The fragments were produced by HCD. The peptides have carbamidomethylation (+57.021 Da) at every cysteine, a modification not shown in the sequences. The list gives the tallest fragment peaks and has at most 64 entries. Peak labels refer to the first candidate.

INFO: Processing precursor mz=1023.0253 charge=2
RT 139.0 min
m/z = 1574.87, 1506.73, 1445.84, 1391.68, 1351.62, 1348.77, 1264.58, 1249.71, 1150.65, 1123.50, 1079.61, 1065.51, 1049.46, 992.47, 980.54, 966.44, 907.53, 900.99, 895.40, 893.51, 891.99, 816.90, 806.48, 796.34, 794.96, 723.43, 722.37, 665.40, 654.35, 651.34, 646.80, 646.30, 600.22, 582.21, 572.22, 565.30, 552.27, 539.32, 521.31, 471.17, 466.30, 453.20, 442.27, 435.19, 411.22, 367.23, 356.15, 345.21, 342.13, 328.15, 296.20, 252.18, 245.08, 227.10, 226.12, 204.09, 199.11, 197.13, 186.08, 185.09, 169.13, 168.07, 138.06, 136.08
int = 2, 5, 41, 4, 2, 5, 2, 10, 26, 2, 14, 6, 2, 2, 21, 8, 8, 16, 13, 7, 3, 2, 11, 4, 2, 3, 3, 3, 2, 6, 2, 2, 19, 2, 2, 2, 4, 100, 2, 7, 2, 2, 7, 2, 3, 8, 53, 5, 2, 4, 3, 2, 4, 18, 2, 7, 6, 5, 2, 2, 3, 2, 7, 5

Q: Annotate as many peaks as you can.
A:
- int. PV-CO, 169.13
- int. SP, 185.09
- int. PV, 197.13
- int. PT, 199.11
- int. EP, 227.10
- b2, 245.08
- int. PVV, 296.20
- b3, 342.13
- y3, 345.21
- int. EPE, 356.15
- int. PVVA, 367.23
- y4, 442.27
- int. PEEP, 453.20
- int. PVVAV, 466.30
- b4, 471.17
- y5-H2O, 521.31
- y5, 539.32
- int. PEEPV, 552.27
- a5, 572.22
- b5-H2O, 582.21
- b5, 600.22
- int. PEEPVV, 651.34
- y15++, 723.43
- b7, 796.34
- y8, 806.48
- y18-H2O++, 891.99
- y9, 893.51
- b8, 895.40
- y18++, 900.99
- b9, 966.44
- y10, 980.54
- b10, 1065.51
- y11, 1079.61
- y12, 1150.65
- y13, 1249.71
- y14, 1348.77
- y15, 1445.84
- b15, 1506.73
- y16, 1574.87

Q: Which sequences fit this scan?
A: DEPEEPVVAVSSPAVPPPTK (99%)

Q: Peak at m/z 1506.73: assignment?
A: Peak at m/z 1506.73, assigned b15: the first 15 residues (DEPEEPVVAVSSPAV), charge 1+.

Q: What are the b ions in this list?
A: b2, b3, b4, b5, b7, b8, b9, b10 and b15.

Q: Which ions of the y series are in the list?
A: y3, y4, y5, y8, y9, y10, y11, y12, y13, y14, y15, y16 and y18.

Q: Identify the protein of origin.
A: Bromodomain-containing protein 4 (BRD4, O60885), residues 459 to 478.